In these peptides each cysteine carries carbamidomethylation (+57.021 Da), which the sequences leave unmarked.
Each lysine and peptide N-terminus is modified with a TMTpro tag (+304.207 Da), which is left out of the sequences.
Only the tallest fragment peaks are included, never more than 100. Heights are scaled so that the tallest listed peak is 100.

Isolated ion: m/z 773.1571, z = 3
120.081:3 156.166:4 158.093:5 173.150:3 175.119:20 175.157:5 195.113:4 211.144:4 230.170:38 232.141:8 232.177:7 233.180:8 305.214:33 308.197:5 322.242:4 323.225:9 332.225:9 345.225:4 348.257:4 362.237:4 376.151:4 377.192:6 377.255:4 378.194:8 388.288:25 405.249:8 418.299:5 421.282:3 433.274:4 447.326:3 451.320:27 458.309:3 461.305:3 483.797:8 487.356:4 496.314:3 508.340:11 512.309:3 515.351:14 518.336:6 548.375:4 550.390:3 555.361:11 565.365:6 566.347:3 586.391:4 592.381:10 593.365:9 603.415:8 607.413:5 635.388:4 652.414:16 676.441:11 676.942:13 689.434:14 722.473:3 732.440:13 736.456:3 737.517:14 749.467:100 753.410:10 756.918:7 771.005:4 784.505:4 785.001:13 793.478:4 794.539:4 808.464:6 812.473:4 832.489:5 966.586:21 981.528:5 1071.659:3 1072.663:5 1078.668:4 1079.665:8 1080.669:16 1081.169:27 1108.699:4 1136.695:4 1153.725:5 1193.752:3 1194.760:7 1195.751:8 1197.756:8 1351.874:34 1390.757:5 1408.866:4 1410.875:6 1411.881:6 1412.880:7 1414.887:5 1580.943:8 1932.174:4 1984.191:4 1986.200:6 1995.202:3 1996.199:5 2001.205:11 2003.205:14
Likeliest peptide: KGGDGLKPPPIIGR
Certainty: almost certain, 99%
Other contenders: -
PTMs: only the fixed ones
Chemical formula: C87[13C]21H184N22[15N]6O26
Bond coverage: 12 of 13
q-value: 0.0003
Protein: Obg-like ATPase 1 (Ola1, A0JPJ7)
Protein's organism: Rattus norvegicus
Measured neutral mass: 2316.449 Da
Fragment assignments: 158.09 y1-NH3; 175.12 y1; 232.14 y2; 305.21 tag ion; 308.20 int PPI; 345.23 y3; 405.25 int PPPI; 421.28 int PPII; 458.31 y4; 483.80 b4++; 512.31 b5++; 518.34 int PPPII; 555.36 y5; 603.42 int GLK; 635.39 y6-NH3; 652.41 y6; 676.44 y10++; 676.94 y10++ 13C; 732.44 y7-NH3; 737.52 b1; 749.47 y7; 785.00 b7++; 794.54 b2; 966.59 b4; 1108.70 a6; 1136.70 b6; 1351.87 y10; 1580.94 y13

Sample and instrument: Sampled organism(s): Rattus norvegicus. Recorded for this sample: material: whole brain. Protease for the digest: trypsin. How were the spectra acquired? On Orbitrap Fusion, using HCD.